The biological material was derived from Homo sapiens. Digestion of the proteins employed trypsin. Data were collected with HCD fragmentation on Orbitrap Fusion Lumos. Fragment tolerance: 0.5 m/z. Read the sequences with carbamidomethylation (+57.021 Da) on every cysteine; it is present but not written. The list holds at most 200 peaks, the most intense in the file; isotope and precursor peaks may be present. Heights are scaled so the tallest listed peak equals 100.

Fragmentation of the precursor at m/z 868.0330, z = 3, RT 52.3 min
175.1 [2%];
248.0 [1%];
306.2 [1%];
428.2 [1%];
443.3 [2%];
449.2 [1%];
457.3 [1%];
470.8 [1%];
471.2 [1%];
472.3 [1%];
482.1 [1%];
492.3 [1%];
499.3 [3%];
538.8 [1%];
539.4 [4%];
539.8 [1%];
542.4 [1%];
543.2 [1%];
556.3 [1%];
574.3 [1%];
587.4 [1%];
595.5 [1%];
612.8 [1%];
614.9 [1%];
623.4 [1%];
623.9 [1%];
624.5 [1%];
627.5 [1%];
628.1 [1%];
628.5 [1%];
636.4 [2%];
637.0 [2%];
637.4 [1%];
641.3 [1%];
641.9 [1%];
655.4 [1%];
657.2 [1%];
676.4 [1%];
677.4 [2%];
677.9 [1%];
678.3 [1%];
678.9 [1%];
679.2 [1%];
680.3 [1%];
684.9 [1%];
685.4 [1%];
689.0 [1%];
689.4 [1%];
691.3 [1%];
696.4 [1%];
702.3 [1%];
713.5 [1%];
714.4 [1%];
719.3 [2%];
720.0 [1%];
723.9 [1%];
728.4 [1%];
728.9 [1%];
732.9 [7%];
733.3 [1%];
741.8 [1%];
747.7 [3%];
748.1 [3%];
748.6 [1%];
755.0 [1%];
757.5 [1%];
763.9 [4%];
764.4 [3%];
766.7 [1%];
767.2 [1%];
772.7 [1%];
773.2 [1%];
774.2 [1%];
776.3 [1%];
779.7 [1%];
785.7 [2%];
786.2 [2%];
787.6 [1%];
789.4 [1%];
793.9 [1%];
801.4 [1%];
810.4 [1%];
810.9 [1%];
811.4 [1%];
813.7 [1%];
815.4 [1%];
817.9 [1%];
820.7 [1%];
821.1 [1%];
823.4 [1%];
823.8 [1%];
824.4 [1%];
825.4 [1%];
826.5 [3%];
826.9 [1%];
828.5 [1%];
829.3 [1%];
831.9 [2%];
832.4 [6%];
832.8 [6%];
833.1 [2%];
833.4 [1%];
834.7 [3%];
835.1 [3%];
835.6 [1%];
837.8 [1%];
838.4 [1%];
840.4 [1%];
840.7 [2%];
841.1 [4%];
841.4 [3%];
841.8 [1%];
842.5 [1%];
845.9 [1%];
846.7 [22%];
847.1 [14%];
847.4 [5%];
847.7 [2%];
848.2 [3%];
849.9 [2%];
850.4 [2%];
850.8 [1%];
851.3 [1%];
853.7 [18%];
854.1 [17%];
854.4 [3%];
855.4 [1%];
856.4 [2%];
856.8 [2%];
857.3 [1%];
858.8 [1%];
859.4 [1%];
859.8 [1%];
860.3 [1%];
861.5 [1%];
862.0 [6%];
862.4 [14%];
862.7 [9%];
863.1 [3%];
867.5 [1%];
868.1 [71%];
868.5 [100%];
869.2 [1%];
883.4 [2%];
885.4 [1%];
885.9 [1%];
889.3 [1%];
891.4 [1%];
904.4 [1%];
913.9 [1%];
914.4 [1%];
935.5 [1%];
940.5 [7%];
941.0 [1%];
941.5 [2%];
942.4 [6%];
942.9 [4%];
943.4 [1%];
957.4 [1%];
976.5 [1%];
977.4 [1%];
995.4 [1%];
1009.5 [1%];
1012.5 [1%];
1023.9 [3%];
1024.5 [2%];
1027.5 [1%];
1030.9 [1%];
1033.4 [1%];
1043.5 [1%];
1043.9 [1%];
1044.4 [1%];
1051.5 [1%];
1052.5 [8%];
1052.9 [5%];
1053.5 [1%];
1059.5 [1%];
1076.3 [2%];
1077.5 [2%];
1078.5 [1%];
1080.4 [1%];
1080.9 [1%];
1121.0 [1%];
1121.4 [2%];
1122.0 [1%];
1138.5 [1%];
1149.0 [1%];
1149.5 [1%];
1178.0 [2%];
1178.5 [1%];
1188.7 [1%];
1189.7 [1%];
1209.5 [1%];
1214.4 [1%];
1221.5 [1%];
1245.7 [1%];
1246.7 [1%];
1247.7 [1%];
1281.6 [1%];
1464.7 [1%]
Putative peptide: [Carbamyl]-GM[Oxidation]GGHGYGGAGDASSGFHGGHFVHMR
Estimated confidence: low, 40%
Measured neutral mass: 2601.077 Da
Ions assigned:
862.4  prec-H2O^3
1052.5  y21^2
940.5  y8
942.4  y19^2
841.1  y16-H2O^2
747.7  y22^3
1023.9  y20^2
826.5  y6
499.3  b5
834.7  y25^3
1077.5  y9
850.4  y16^2
883.4  y7
785.7  y24^3
443.3  y3
1076.3  b12
1121.4  y22^2
833.1  b9
719.3  b7
175.1  y1
689.4  y5
556.3  b6
306.2  y2
904.4  b10
1281.6  y11
248.0  b2
776.3  b8
1078.5  y9 iso1